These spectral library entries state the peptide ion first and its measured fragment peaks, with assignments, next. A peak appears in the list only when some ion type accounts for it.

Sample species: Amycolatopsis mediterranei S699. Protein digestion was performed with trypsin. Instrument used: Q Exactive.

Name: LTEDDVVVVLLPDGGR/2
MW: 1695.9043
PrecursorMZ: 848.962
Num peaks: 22
175.119 16 y1
187.144 11 a2
197.127 24 b2-H2O
215.139 26 b2
289.162 75 y3
326.170 9 b3-H2O
330.129 10 int DDV
346.123 8 int TED
360.101 9 int EDD
461.150 16 int TEDD
484.214 9 y5-NH3
501.243 100 y5
574.232 11 b5
614.325 63 y6
655.291 27 b6-H2O
673.297 13 b6
727.411 68 y7
772.368 12 b7
826.482 81 y8
827.479 82 y8 13C
925.550 72 y9
1024.609 62 y10
How sure: confident, 99%

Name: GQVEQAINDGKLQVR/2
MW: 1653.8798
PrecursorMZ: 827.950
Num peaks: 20
169.061 16 b2-NH3
175.117 24 y1
186.087 100 b2
200.103 15 int QA
229.118 12 int VE
285.154 17 b3
414.197 11 b4
515.324 10 y4
612.845 11 y11-NH3^2+
676.863 13 y12-H2O^2+
685.869 18 y12^2+
700.444 44 y6
735.409 14 y13^2+
815.472 14 y7
819.424 37 prec-NH3^2+
929.520 71 y8
1042.601 58 y9
1113.634 62 y10
1241.690 31 y11
1370.731 16 y12
How sure: confident, 99%